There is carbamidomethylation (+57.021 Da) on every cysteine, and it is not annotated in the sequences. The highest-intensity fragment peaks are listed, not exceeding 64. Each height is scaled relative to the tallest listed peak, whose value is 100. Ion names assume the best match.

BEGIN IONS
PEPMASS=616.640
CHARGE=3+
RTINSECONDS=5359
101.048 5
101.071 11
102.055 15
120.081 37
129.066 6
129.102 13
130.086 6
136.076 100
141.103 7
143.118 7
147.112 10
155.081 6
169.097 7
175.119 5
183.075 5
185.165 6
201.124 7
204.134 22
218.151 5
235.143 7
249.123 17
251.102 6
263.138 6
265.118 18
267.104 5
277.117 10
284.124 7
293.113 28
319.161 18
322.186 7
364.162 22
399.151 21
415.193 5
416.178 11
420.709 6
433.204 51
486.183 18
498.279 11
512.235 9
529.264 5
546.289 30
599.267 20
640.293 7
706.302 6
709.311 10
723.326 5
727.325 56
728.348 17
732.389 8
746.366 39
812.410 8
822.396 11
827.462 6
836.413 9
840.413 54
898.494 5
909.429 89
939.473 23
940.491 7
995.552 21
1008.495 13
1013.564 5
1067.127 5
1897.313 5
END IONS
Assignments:
147.112: y1
204.134: y2
319.161: y3
433.204: y4
546.289: y5
746.366: y7
909.429: y8
1008.495: y9
486.183: b5
599.267: b6
727.325: b7
840.413: b8
939.473: b9
129.102: y1-H2O
130.086: y1-NH3
415.193: y4-H2O
416.178: y4-NH3
529.264: y5-NH3
709.311: b7-H2O
822.396: b8-H2O
812.410: a8
155.081: PG internal
235.143: VY-CO internal
263.138: VY internal
265.118: YE-CO internal
284.124: PGE internal
293.113: YE internal
399.151: PGED internal
512.235: PGEDI internal
640.293: PGEDIQ internal
101.071: Q immonium
102.055: E immonium
136.076: Y immonium
Sequence: SPGEDIQLVYEAINDGK
Est. probability: 99%
PTMs: none | Chemical formula: C80H126N20O30 | Explained intensity: 73% | Cleavages seen: 11 of 16

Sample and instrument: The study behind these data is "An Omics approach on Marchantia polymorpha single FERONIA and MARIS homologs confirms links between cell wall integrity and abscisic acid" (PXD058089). Species: Marchantia polymorpha. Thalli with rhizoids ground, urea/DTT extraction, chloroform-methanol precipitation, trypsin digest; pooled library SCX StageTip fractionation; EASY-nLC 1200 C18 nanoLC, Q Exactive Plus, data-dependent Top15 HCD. Experimental condition: run type: fraction series; material: thallus with rhizoids; pooled conditions: Tak-1, Tak-2, Mpfer-1, Mpmri-1; extract: strong cation exchange fractionation; fraction: SCX fraction 7. Enzyme: trypsin. The measurements used Q Exactive Plus as the mass spectrometer and HCD for fragmentation.